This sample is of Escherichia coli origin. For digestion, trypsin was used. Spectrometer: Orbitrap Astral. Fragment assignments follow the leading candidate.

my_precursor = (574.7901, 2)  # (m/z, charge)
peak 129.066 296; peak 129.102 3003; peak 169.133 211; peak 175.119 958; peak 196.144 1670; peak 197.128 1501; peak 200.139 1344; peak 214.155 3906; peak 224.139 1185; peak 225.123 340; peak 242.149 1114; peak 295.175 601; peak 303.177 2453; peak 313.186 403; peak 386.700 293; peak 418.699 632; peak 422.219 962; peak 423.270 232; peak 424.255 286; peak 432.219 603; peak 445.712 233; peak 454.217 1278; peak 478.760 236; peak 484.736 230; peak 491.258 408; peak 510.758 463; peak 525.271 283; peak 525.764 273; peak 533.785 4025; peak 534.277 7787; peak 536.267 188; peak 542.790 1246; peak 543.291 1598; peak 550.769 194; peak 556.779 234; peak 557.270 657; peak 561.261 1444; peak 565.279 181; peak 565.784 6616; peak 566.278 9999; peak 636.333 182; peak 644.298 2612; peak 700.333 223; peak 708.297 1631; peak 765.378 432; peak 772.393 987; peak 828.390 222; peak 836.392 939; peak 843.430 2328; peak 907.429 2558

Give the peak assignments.
175.119 is y1 | 303.177 is y2 | 432.219 is y3 | 561.261 is y4 | 708.297 is y5 | 836.392 is y6 | 418.699 is y6++ | 907.429 is y7 | 454.217 is y7++ | 510.758 is y8++ | 242.149 is b2 | 313.186 is b3 | 644.298 is y5-CH4SO | 772.393 is y6-CH4SO | 386.700 is y6-CH4SO++ | 843.430 is y7-CH4SO | 422.219 is y7-CH4SO++ | 478.760 is y8-CH4SO++ | 224.139 is b2-H2O | 225.123 is b2-NH3 | 295.175 is b3-H2O | 423.270 is b4-H2O | 424.255 is b4-NH3 | 700.333 is b6-NH3 | 828.390 is b7-H2O | 214.155 is a2 | 542.790 is precursor-CH4SO++ | 565.784 is precursor-H2O++ | 566.278 is precursor-NH3++ | 200.139 is internal AK | 543.291 is precursor-CH4SO++ isotope

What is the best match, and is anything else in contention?
QIAKM(ox)EEQR (very high, 99%)

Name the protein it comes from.
Periplasmic chaperone Spy (spy, Q8XDZ4), residues 104 to 112.

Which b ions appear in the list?
b2 and b3.

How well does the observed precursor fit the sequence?
Theoretical m/z = 574.7901, thus error = +0.1 ppm.

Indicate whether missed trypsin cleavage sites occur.
1, namely after K4.